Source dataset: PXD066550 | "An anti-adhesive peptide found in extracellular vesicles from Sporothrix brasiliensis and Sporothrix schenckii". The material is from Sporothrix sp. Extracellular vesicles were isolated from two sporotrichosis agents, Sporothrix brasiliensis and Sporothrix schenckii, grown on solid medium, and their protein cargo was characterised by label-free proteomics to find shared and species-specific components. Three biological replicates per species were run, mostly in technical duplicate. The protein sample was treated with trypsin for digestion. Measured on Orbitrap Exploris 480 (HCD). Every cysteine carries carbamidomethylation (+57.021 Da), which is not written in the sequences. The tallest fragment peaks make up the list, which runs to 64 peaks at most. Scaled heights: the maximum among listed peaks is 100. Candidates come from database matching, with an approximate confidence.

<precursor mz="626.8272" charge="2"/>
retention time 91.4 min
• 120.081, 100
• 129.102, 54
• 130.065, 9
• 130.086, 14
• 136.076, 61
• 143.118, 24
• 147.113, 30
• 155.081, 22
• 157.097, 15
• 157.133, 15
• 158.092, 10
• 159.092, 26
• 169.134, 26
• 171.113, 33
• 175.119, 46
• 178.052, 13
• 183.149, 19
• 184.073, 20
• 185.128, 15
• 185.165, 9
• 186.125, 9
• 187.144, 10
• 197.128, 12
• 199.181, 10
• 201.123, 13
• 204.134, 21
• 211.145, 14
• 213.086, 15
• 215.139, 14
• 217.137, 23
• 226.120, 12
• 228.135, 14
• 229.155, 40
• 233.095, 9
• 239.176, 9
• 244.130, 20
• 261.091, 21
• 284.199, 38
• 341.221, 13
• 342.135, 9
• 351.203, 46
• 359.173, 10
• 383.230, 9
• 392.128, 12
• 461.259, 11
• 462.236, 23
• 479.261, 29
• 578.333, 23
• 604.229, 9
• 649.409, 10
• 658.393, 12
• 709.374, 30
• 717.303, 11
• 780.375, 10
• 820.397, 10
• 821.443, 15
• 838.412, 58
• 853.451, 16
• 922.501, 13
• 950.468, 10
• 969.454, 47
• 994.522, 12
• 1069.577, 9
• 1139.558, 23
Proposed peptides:
- LGLMEMVQFGK, 0.99
Bonds covered: 10 of 10
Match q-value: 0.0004
Neutral mass: 1251.640 Da
Order not shown by the fragments: none
Peak annotations: immonium F at 120.081; y7 at 838.412; y1-H2O at 129.102; y8 at 969.454; y3 at 351.203; b3 at 284.199; b2 at 171.113; y6 at 709.374; y1 at 147.113; y4 at 479.261; a2 at 143.118; y5 at 578.333; y10 at 1139.558; y4-NH3 at 462.236; internal-ME at 261.091; y2 at 204.134; y1-NH3 at 130.086; internal-VQ at 228.135; internal-MEM at 392.128; internal-MVQ at 359.173; y7-H2O at 820.397; internal-ME-CO at 233.095; y2-H2O at 186.125